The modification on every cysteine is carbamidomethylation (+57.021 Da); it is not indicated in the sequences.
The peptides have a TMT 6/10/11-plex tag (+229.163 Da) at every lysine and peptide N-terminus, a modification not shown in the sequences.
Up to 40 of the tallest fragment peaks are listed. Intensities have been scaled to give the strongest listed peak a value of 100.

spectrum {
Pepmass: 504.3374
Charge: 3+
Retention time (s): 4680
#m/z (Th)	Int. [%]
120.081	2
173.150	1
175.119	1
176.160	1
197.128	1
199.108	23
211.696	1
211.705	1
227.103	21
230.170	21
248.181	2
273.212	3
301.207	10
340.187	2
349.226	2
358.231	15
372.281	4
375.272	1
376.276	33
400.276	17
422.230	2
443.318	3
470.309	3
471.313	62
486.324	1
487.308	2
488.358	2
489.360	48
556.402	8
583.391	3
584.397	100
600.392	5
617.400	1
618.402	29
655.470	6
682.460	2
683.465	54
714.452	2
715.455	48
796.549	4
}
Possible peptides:
  AVALVIPELK [very strong]
Modified residues: only the fixed ones; Chemical formula: C66[13C]8H129N13[15N]2O17; Theoretical neutral mass: 1509.9900 Da; Share of listed intensity explained: 95%; Bonds covered: 9 of 9; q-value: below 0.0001; Measured neutral mass: 1509.990 Da; Stretches of unproven order: none
Assignments: 376.276: y1, 489.360: y2, 618.402: y3, 715.455: y4, 358.231: y4^2, 301.207: b1, 400.276: b2, 471.313: b3, 584.397: b4, 683.465: b5, 796.549: b6, 600.392: y3-H2O, 349.226: y4-H2O^2, 273.212: a1, 372.281: a2, 443.318: a3, 556.402: a4, 655.470: a5, 199.108: int(PE-CO), 227.103: int(PE), 340.187: int(IPE), 230.170: cleaved tag

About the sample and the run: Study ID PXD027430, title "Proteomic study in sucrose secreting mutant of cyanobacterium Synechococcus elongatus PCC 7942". The material is from Synechococcus elongatus PCC 7942 = FACHB-805. Conditions of this sample: strain: PCC 7942. Protease used: trypsin. Measured on Q Exactive HF.